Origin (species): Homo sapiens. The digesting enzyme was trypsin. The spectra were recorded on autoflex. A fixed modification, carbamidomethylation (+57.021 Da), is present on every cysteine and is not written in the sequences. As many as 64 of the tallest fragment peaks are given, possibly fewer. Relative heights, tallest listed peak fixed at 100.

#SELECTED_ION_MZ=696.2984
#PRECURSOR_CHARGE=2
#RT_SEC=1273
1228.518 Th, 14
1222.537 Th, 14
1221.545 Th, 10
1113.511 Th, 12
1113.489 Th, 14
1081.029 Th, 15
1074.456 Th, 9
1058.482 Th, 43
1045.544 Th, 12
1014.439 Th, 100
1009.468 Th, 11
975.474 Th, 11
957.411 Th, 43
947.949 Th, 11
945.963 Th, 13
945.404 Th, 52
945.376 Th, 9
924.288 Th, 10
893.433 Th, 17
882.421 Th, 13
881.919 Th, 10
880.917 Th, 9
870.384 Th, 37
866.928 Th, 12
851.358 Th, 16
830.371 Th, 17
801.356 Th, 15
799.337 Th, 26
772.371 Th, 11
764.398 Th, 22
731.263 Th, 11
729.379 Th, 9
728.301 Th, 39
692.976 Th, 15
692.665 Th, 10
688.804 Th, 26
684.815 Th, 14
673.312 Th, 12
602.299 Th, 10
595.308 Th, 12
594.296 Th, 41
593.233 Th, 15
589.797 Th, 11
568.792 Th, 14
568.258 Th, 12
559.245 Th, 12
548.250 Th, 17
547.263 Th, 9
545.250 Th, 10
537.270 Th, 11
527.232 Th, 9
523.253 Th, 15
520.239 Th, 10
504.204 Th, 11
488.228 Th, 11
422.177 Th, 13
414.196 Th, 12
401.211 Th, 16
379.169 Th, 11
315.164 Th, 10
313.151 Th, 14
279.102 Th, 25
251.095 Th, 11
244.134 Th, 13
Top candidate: YDVGSAAYDTSDK (prob. 0.99)
Mods: none
Molecular formula: C59H86N14O25
Precursor mass error: -4.7 ppm
Share of listed intensity explained: 32%
Bond coverage: 7 of 12
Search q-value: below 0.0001
Protein: Synaptojanin-2 (SYNJ2, O15056)
Protein's organism: Homo sapiens
Neutral mass: 1390.582 Da
Ion assignments: 244.13 (y2-H2O) | 279.10 (b2) | 315.16 (internal VGSA) | 504.20 (b5-H2O) | 548.25 (y11-H2O²⁺) | 728.30 (y6) | 799.34 (y7) | 870.38 (y8) | 957.41 (y9) | 1014.44 (y10) | 1113.51 (y11) | 1228.52 (y12)